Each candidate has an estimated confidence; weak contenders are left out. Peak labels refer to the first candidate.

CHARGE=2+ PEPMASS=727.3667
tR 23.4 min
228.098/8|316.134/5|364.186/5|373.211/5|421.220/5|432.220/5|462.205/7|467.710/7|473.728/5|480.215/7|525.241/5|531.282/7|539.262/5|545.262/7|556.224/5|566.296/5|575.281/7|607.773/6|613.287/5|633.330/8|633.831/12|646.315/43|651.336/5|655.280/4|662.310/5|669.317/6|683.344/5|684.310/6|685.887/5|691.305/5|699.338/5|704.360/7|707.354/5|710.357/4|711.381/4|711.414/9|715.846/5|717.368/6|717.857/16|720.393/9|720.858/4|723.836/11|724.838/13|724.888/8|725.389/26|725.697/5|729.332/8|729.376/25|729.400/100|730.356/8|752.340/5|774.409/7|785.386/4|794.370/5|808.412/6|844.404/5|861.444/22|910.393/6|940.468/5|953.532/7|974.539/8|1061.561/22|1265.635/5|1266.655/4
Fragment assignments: 646.32 y6, 774.41 y7 +K, 861.44 y8 +S, 974.54 y9 +L, 1061.56 y10 +S, 531.28 y10 2+, 1265.64 y12 +GF, 633.33 y12 2+, 480.22 b5, 808.41 b8 +LSK, 844.40 y8-NH3, 228.10 b3-H2O, 462.21 b5-H2O, 575.28 b6-H2O, 662.31 b7-H2O
Best match: STGFSLSKPESSAR [0.90]
Molecular formula: C61H100N18O23
Calculated mass: 1452.7209 Da
Precursor error: -1.4 ppm
Share of listed intensity explained: 27%
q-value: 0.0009
Residues the ladder does not order: S1-T2, G3-F4, P9-R14

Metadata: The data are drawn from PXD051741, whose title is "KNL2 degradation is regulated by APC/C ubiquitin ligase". Species: Arabidopsis thaliana. The sample: extract: IgG bead affinity purification, in-gel tryptic digest. Digestion: trypsin. The instrument was maXis.